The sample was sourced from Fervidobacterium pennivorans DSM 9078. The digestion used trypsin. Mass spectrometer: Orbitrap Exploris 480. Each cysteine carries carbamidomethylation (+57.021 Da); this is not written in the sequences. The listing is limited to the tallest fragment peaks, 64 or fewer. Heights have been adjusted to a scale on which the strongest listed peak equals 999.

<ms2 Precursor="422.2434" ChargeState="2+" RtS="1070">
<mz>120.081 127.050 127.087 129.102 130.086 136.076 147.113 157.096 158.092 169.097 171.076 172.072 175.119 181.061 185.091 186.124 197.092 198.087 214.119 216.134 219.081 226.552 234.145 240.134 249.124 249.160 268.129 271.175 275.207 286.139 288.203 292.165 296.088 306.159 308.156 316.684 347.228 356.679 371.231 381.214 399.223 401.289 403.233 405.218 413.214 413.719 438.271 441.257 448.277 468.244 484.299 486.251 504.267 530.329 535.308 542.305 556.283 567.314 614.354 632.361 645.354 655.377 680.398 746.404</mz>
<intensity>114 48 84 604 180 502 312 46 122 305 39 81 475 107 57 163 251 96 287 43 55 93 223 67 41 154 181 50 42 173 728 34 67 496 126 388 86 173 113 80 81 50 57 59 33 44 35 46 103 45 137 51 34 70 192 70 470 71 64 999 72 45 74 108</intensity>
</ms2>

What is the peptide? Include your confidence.
  GNIRDLR (90%)

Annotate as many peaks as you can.
158.092: y1-NH3+, 172.072: b2+, 175.119: y1+, 268.129: b3-NH3+, 271.175: y2-NH3+, 288.203: y2+, 403.233: y3+, 441.257: b4+, 542.305: y4-NH3+, 556.283: b5+
Probable second peptide in the scan: VNPSTISK/2 at m/z 423.24, with 147.113: y1+, 214.119: b2+, 234.145: y2+, 347.228: y3+, 448.277: y4+, 535.308: y5+, 632.361: y6+, 746.404: y7+